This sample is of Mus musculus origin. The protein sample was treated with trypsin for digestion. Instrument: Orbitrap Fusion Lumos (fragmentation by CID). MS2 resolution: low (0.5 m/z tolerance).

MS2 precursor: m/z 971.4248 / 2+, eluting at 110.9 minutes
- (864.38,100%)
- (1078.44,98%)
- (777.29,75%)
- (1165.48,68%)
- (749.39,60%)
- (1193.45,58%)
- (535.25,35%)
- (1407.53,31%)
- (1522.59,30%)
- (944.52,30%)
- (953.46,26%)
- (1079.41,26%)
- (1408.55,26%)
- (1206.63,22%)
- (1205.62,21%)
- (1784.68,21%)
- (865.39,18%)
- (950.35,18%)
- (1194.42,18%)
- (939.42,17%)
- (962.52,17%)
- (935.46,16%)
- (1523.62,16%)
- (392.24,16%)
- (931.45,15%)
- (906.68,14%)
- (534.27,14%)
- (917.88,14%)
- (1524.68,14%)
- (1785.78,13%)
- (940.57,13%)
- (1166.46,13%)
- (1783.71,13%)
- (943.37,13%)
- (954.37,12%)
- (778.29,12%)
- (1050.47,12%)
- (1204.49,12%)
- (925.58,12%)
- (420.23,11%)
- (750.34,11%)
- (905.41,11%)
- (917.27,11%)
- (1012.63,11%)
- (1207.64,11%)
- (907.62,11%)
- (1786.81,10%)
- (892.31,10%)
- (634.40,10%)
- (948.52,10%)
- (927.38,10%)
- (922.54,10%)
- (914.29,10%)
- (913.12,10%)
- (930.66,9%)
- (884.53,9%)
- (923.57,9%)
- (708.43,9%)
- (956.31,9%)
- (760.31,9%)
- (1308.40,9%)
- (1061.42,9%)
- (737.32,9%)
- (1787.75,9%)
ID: [TMT6plex]-W[Trp->Kynurenin]DVDDWDNENSSAR
Match confidence: fairly confident, 90%
Modified residues: a TMT 6/10/11-plex tag on the N-terminus and oxidation to kynurenine on W1; Elemental formula: C78[13C]4H117N22[15N]O32; Theoretical neutral mass: 1940.8340 Da; Precursor error: +0.6 ppm; Share of listed intensity explained: 59%; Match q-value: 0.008; Protein match: Spectrin beta chain, non-erythrocytic 1 (Sptbn1, Q62261); Position in protein: 25-38; Precursor neutral mass: 1940.835 Da; Stretches of unproven order: W1-D2, N8-E9, N10-R14
Assigned peaks: b5 864.38 | y9 1078.44 | y7 777.29 | b7 1165.48 | b4 749.39 | y10 1193.45 | b2 535.25 | y12 1407.53 | y13 or b10 1522.59 | y9 iso1 1079.41 | b5 iso1 865.39 | y10 iso1 1194.42 | parent-H2O^2+ 962.52 | a1 392.24 | y5 534.27 | b7 iso1 1166.46 | y7 iso1 778.29 | b6 1050.47 | y4 or b1 420.23 | b4 iso1 750.34 | y8 892.31 | b3 634.40 | y7-NH3 760.31 | y11 1308.40 | y9-NH3 1061.42